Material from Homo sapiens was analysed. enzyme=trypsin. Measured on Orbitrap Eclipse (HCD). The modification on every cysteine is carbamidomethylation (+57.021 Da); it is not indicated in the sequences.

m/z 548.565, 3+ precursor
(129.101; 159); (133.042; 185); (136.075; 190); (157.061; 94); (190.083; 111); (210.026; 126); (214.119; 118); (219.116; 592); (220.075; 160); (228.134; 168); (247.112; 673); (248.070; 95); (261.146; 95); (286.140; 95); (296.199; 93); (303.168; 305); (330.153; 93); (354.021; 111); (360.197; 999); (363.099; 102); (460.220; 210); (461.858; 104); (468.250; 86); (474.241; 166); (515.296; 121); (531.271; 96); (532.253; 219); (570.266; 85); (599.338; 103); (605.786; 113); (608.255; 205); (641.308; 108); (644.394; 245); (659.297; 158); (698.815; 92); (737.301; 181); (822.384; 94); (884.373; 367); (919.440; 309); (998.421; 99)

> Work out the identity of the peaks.
133.042 (a1); 136.075 (imm(Y)); 220.075 (a2); 248.070 (b2); 261.146 (y2); 363.099 (b3); 460.220 (y8++); 570.266 (y10++); 605.786 (y11++); 641.308 (y12++); 659.297 (int(PHATHD)); 698.815 (y13++); 822.384 (y7); 919.440 (y8)

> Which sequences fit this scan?
CSDAAGYPHATHDLE 99%

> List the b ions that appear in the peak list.
b2 and b3.

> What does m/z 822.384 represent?
Peak m/z 822.384 -> y7: the last 7 residues (HATHDLE), charge 1+.

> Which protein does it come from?
Poly(rC)-binding protein 1 (PCBP1, Q15365), residues 201 to 215.

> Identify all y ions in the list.
y2, y7, y8, y10, y11, y12 and y13.